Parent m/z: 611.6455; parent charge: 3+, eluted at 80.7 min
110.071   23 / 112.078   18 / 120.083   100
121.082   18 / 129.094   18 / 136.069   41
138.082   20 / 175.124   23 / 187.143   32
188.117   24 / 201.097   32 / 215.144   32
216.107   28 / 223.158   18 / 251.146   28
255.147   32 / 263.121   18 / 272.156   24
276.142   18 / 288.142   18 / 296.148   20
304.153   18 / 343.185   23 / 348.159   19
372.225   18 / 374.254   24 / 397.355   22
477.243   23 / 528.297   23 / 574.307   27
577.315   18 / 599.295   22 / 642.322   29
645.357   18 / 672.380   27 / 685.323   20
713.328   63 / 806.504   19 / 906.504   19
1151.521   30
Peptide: HLDFEAFQSIAAEVGAK
Match confidence: weak
Competing matches: -
Assignments:
110.071   23 imm. H / 112.078   18 ? / 120.083   100 imm. F
121.082   18 ? / 129.094   18 ? / 136.069   41 ?
138.082   20 ? / 175.124   23 ? / 187.143   32 ?
188.117   24 ? / 201.097   32 ? / 215.144   32 ?
216.107   28 ? / 223.158   18 a2 / 251.146   28 b2
255.147   32 ? / 263.121   18 ? / 272.156   24 ?
276.142   18 ? / 288.142   18 ? / 296.148   20 ?
304.153   18 ? / 343.185   23 ? / 348.159   19 b6-H2O++
372.225   18 ? / 374.254   24 ? / 397.355   22 ?
477.243   23 ? / 528.297   23 ? / 574.307   27 ?
577.315   18 ? / 599.295   22 ? / 642.322   29 ?
645.357   18 y7 / 672.380   27 ? / 685.323   20 ?
713.328   63 b6 / 806.504   19 ? / 906.504   19 ?
1151.521   30 ?

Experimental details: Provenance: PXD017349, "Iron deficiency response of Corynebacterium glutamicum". This sample is of Corynebacterium glutamicum ATCC 13032 origin. The sample: strain: ATCC 13032; genotype: wild type; material: cells; medium: glucose minimal medium; time: late exponential phase; treatment: regular iron; dose: 36 µM iron. Peptides were produced with trypsin as the protease. For these measurements the instrument was TripleTOF 6600.